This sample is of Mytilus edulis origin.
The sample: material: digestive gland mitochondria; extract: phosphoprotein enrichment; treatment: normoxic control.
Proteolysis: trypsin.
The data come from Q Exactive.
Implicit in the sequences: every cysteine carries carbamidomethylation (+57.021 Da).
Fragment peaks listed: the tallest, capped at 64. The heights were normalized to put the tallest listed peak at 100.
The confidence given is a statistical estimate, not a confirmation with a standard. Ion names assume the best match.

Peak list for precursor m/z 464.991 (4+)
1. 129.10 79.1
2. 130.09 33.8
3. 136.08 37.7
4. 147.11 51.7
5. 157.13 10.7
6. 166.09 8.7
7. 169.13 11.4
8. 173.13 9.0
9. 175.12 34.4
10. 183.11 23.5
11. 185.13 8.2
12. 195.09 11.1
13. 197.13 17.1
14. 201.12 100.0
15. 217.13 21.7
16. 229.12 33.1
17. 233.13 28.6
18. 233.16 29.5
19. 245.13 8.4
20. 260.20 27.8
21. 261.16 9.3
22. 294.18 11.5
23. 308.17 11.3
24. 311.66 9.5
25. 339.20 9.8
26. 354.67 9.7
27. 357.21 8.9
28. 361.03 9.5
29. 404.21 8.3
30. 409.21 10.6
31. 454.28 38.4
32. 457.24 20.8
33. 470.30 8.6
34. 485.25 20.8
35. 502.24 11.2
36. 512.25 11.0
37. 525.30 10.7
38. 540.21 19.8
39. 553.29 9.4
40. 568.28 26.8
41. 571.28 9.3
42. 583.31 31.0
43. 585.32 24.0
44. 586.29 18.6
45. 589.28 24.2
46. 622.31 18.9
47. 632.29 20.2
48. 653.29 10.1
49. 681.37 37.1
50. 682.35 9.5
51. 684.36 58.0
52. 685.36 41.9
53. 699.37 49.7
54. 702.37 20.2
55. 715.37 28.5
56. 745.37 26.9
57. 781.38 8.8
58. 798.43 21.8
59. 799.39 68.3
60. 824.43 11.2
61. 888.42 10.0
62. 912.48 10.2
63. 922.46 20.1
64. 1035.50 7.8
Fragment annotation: 201.12 (a2); 129.10 (y1-H2O); 799.39 (y7); 684.36 (y6); 147.11 (y1); 699.37 (b6); 454.28 (y4); 130.09 (y1-NH3); 229.12 (b2); 583.31 (y5); 260.20 (y2); 585.32 (b5); 798.43 (b7); 308.17 (internal GHI); 195.09 (internal GH); 912.48 (y8); 339.20 (b3-H2O); 571.28 (y10-NH3^2+); 357.21 (b3); 781.38 (y7-H2O); 470.30 (b4)
Sequence: DLKLDNVM[Oxidation]LDTEGHIK
How sure: confident
Also possible: none close
Elemental formula: C79H133N21O28S | Monoisotopic mass: 1855.9350 Da | Intensity explained: 48% | Protein's organism: Mytilus edulis | Measured neutral mass: 1855.935 Da | Order not shown by the fragments: D1-L2, G13-H14